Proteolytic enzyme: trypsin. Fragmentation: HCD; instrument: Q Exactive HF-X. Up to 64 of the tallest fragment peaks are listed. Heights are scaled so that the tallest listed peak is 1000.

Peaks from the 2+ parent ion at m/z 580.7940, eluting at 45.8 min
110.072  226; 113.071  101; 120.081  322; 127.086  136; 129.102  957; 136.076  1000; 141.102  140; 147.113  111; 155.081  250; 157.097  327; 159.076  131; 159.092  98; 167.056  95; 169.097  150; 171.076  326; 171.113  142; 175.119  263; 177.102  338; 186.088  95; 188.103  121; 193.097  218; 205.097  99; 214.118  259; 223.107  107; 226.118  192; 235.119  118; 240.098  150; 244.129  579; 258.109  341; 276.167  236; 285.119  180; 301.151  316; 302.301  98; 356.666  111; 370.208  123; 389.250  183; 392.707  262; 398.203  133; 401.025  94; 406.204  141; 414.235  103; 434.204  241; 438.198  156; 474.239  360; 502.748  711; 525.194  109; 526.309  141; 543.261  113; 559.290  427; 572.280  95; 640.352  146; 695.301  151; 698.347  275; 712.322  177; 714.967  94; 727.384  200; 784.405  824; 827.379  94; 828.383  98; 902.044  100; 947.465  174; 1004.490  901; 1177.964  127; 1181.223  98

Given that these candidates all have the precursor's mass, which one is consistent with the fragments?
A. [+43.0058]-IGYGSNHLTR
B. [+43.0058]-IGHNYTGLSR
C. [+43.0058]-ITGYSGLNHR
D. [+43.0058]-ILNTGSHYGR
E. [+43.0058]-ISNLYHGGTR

A ([+43.0058]-IGYGSNHLTR). b and y ions matched to peaks: 15 for A, 7 for B, 4 for C, 4 for D and 6 for E.

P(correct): 90%
Peak assignments: 175.119 y1, 276.167 y2, 389.250 y3, 526.309 y4, 640.352 y5, 727.384 y6, 784.405 y7, 392.707 y7²⁺, 947.465 y8, 474.239 y8²⁺, 1004.490 y9, 502.748 y9²⁺, 157.097 b1, 214.118 b2, 434.204 b4, 129.102 a1, 572.280 precursor-NH3²⁺, 110.072 imm(H), 136.076 imm(Y)